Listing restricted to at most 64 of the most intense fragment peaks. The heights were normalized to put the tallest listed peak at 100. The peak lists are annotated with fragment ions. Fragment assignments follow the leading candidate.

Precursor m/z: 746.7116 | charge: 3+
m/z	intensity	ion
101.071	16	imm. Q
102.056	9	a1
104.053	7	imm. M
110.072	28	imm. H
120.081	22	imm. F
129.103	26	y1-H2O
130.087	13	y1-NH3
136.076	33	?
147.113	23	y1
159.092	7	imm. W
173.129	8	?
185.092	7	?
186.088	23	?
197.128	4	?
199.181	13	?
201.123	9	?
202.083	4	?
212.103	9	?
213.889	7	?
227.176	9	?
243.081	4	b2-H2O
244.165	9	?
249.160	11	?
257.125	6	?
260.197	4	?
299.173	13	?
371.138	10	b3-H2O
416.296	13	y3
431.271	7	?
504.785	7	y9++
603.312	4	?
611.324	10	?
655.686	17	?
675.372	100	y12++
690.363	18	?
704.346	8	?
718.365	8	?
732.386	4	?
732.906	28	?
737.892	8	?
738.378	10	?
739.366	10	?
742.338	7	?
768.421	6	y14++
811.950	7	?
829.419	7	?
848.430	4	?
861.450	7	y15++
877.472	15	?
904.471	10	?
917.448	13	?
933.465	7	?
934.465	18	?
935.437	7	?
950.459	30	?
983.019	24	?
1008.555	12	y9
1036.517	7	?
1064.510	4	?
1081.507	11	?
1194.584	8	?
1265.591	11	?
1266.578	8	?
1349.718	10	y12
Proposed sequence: EMQQWSVPPFPVSGHDIRK, probability 0.90
Theoretical neutral mass: 2237.1052 Da
Bonds covered: 6 of 18
Neutral mass: 2237.113 Da
Stretches of unproven order: E1-Q4, S6-V7, P8-F10, P11-D16, I17-R18

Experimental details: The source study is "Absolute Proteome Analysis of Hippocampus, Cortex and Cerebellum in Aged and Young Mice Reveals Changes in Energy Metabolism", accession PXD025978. Sample source (organism): Mus musculus. Conditions of this sample: strain: C57BL/10J; extract: SDS lysate, MED FASP LysC and trypsin digest. Digested with trypsin. Instrument: Q Exactive HF, HCD.